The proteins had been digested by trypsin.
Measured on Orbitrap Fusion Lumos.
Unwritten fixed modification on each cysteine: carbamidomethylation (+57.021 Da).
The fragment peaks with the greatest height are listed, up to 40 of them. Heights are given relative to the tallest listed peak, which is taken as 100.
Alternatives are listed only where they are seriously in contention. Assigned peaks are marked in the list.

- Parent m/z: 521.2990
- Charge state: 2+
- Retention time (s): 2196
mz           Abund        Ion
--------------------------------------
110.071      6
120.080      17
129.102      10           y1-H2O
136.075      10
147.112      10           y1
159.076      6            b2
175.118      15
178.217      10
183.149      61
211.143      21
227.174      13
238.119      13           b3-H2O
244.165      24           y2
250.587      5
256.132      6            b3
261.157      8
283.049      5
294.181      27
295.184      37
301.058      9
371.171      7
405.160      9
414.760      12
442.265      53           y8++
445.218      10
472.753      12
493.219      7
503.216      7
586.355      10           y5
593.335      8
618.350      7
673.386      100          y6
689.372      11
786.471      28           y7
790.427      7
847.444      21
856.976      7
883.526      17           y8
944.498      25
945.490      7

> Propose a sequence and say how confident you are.
ASPISTIQPK
Confidence: confident, 99%

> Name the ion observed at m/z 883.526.
m/z 883.526 is labelled y8, which refers to the last 8 residues (PISTIQPK), charge 1+.